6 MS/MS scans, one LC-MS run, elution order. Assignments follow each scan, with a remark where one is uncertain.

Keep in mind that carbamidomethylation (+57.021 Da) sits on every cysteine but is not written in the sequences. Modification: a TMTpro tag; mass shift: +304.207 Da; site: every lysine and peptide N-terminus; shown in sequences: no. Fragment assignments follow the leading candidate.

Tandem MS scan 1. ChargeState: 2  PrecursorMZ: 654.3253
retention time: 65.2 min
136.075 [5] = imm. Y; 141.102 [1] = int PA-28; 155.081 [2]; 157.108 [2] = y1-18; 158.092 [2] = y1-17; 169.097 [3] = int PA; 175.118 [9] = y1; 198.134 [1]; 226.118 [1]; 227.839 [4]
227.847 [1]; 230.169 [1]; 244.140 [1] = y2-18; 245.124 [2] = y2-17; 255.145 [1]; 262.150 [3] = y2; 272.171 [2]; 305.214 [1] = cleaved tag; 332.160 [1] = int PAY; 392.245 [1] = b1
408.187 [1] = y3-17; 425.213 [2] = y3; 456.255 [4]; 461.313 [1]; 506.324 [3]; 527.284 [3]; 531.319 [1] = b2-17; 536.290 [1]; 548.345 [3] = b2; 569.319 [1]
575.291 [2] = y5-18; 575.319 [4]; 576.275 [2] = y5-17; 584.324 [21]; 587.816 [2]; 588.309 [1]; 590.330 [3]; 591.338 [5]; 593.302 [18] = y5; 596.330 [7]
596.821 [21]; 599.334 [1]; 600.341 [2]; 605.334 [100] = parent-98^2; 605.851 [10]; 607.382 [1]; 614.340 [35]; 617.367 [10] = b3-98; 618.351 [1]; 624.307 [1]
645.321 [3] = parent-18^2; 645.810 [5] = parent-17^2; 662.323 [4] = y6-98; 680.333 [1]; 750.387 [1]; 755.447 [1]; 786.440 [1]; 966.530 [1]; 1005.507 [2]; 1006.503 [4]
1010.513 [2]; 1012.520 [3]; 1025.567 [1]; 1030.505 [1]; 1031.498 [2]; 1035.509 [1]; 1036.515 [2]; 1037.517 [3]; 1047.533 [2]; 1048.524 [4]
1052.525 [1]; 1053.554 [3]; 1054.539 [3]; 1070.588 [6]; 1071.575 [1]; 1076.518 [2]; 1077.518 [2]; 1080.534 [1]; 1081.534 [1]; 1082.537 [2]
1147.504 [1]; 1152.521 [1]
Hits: {"SRS[Phospho]PAYSR": "99%"}
Molecular formula: C46[13C]7H88N15[15N]2O19P | Species: Homo sapiens | Order not fixed by the main ion series: P4-A5

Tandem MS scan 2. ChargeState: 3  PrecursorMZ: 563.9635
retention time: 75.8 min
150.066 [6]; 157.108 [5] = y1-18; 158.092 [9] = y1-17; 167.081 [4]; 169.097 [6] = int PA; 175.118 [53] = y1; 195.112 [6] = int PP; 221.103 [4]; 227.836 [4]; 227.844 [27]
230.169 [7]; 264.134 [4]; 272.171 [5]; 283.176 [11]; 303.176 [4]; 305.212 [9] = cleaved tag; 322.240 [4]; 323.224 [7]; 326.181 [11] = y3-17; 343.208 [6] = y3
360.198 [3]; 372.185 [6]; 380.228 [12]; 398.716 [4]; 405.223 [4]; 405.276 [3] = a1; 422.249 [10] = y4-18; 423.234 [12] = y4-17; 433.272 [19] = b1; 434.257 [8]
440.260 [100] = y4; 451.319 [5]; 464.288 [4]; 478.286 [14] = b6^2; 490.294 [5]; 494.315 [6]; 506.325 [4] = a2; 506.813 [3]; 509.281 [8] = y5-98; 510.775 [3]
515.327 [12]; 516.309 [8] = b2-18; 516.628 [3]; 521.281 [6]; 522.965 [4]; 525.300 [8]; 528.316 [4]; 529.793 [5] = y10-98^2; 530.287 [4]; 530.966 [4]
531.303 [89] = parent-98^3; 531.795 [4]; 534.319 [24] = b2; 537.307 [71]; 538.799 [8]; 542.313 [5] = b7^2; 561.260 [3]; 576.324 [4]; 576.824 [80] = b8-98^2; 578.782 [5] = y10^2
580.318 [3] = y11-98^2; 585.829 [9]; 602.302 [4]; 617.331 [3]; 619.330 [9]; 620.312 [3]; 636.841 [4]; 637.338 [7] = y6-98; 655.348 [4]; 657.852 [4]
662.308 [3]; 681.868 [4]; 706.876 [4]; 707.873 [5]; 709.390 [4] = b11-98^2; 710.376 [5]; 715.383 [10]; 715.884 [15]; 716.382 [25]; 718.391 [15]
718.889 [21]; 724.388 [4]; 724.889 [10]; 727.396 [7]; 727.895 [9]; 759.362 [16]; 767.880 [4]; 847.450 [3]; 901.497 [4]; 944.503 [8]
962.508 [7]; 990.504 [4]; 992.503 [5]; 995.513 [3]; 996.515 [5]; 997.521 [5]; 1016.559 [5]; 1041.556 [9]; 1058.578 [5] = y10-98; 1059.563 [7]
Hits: {"QTPPARQS[Phospho]PPAR": "99%"}
Molecular formula: C63[13C]7H118N21[15N]2O23P | Species: Homo sapiens | Order not fixed by the main ion series: P3-R6, P10-A11

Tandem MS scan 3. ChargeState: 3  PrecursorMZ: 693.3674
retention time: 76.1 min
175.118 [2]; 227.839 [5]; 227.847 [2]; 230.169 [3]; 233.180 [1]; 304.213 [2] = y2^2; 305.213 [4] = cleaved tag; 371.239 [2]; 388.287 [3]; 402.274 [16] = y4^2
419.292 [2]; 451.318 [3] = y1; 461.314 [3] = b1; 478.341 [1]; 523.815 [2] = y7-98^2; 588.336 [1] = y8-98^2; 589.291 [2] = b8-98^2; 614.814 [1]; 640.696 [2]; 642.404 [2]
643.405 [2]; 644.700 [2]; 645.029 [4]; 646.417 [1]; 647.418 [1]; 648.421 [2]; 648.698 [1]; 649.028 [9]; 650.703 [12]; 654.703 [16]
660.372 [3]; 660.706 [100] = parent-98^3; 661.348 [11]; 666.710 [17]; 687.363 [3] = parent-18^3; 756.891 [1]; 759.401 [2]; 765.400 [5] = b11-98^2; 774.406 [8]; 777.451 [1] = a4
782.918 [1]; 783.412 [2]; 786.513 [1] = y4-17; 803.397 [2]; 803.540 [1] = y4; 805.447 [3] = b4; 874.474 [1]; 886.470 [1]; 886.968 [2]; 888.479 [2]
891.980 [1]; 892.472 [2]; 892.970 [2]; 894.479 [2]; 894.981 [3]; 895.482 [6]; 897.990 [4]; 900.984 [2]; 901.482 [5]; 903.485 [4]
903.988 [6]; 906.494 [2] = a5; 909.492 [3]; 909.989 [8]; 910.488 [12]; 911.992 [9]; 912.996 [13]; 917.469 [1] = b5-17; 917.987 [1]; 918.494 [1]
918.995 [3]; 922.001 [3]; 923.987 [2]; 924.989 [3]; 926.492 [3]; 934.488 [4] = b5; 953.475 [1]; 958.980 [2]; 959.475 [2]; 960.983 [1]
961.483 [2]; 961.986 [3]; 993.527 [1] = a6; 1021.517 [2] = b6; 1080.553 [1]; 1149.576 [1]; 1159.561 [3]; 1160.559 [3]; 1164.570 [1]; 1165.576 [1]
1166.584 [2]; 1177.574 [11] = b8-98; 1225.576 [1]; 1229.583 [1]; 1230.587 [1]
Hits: {"RNTEESSS[Phospho]PVRK": "80%", "RNTEESS[Phospho]SPVRK": "15%"}
Too few site-determining ions to place the modification firmly.
Species: Homo sapiens

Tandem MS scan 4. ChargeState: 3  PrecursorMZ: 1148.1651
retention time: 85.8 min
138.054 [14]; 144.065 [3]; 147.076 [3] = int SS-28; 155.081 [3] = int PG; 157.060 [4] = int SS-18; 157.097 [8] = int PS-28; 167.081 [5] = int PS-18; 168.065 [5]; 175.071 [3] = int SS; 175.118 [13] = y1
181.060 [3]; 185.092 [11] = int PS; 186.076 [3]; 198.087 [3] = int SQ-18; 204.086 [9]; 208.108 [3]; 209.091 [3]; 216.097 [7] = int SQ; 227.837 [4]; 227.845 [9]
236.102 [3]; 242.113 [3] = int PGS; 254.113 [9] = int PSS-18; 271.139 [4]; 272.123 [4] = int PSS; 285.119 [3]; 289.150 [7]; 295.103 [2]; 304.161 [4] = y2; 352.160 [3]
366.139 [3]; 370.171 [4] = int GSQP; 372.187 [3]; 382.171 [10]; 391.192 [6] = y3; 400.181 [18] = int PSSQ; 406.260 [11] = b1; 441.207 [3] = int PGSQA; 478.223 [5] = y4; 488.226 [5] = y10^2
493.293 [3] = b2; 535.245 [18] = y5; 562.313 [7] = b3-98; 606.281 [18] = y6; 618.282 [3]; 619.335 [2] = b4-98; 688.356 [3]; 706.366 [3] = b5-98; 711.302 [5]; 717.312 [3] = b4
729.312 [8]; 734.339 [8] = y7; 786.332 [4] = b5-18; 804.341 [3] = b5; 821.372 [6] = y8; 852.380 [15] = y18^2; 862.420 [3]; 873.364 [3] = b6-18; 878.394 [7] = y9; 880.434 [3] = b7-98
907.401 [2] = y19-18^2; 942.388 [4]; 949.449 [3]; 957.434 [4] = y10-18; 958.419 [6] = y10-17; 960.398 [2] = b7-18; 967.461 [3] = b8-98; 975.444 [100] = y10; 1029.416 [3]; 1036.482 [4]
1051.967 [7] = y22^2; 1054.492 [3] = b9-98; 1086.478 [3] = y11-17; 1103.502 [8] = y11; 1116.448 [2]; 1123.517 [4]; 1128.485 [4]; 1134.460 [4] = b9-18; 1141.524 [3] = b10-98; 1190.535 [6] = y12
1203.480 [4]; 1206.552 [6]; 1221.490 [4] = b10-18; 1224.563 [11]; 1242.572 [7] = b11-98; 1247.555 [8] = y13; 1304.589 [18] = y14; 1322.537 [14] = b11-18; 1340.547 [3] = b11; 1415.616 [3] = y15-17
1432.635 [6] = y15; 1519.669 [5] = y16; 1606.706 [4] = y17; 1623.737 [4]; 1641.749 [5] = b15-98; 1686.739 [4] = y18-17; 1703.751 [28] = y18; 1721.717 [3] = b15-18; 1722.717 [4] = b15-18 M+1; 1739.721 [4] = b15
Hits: {"TSS[Phospho]GSSSSSSTPSSQPSSQGGSQPGSQAGSSER": "90%"}
Molecular formula: C123[13C]7H214N41[15N]2O64P | Species: Homo sapiens | Order not fixed by the main ion series: S3-G4, S6-T11, P12-Q15

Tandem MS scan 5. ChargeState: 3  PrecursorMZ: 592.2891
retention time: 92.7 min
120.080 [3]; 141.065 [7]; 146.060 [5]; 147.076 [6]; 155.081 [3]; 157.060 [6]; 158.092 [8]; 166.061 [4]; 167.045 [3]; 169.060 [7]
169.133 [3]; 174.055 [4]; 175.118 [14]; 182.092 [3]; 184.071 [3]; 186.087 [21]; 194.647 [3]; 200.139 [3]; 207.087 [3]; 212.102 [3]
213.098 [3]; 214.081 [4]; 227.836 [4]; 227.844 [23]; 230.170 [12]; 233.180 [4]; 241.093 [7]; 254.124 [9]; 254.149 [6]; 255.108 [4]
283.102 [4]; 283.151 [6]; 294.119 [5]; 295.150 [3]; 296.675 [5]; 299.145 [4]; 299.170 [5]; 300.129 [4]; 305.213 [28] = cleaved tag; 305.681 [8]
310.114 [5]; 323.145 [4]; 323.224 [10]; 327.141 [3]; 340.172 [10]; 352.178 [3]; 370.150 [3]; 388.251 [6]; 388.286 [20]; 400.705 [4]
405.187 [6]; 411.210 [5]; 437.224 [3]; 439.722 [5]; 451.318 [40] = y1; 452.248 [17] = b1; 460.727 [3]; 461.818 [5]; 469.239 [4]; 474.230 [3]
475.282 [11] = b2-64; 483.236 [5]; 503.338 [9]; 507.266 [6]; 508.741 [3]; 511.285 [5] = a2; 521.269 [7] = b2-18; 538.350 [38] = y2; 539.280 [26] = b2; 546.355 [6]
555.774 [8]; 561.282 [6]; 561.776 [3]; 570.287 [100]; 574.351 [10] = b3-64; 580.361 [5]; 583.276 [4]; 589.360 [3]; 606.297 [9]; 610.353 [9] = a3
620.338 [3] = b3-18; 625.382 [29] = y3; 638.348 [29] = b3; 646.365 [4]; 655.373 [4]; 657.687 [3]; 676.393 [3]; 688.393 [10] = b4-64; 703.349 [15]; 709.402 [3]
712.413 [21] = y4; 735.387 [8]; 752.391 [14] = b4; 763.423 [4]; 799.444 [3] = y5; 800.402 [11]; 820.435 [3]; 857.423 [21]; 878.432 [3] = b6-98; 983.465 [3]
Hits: {"M[Oxidation]SVNS[Phospho]GSSSSK": "99%"}
Molecular formula: C56[13C]14H122N15[15N]4O29PS | Species: Homo sapiens | Order not fixed by the main ion series: S5-G6

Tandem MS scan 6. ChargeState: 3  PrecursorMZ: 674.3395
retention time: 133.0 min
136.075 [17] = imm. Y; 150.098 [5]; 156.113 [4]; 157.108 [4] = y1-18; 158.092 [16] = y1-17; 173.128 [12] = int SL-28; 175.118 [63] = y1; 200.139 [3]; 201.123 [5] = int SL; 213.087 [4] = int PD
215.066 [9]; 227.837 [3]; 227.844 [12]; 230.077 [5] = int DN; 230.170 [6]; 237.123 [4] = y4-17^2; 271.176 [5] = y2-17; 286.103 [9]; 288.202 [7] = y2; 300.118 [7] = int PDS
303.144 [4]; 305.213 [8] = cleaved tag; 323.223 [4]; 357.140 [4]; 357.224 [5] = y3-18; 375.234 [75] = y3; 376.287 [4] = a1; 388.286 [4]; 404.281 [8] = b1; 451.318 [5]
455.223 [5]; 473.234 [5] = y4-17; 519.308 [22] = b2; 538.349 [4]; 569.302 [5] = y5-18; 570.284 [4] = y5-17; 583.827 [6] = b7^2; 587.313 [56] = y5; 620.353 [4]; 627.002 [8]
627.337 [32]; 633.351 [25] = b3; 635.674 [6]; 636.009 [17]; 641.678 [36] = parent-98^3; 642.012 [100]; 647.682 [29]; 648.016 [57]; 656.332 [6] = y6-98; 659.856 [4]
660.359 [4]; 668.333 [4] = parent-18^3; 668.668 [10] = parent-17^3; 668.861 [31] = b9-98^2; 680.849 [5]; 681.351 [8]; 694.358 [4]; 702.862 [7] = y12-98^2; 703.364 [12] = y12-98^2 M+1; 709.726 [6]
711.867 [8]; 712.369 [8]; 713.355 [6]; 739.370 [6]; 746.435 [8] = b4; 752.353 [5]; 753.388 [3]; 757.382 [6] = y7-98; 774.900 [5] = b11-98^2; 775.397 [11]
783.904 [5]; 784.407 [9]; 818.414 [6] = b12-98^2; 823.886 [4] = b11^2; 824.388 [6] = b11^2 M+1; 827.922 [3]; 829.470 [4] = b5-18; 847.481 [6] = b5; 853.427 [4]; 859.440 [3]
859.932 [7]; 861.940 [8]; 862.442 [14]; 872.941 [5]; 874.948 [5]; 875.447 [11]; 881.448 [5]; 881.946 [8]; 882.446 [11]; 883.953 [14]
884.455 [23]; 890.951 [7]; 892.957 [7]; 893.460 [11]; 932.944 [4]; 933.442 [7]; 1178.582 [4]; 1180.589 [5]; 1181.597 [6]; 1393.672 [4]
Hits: {"VDNLTYRTS[Phospho]PDSLR": "98%"}
Molecular formula: C77[13C]7H139N22[15N]2O31P | Species: Homo sapiens | Order not fixed by the main ion series: Y6-R7, T8-S9, P10-D11

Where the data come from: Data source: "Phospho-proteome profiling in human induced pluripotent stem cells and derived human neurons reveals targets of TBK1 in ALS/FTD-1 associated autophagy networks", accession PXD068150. This sample is of Homo sapiens origin. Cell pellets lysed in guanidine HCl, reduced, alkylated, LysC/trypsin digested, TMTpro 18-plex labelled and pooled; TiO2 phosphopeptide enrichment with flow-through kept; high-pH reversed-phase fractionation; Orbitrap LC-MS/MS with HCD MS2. Conditions of this sample: method: TMTpro 18-plex, Orbitrap HCD MS2. The digest was prepared with trypsin. How were the ions fragmented? By HCD.